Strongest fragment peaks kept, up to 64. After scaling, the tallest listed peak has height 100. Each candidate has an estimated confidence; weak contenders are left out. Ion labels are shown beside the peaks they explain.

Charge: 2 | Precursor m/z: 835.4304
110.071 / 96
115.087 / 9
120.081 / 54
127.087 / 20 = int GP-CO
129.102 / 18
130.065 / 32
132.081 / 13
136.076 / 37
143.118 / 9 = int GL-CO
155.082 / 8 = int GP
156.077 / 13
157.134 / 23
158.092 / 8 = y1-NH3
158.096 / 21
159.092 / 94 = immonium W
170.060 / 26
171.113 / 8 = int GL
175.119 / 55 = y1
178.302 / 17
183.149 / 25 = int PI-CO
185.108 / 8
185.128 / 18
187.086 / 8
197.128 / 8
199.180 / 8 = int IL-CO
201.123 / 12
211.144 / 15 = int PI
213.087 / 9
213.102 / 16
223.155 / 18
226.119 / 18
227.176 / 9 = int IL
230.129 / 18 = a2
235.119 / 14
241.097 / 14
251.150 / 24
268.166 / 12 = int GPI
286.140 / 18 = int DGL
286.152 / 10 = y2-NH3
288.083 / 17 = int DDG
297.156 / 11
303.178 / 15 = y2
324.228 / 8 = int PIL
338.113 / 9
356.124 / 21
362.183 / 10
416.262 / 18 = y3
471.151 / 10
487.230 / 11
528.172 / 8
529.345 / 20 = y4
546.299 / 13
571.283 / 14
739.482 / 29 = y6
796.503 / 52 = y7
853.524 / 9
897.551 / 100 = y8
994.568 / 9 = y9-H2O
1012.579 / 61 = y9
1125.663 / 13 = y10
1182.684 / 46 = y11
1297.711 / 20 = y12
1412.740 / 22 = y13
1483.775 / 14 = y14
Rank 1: WADDGLDTGPILLQR
Certainty: 0.99
Also possible: -
Modifications: none
Intensity explained: 54%
Backbone bonds with an ion: 13 of 14
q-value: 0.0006
Termini: one end was not made by the enzyme

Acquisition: Organism of origin: Scylla paramamosain. The proteins underwent trypsin digestion. Mass spectrometer: Orbitrap Fusion Lumos. Fragmentation method: HCD.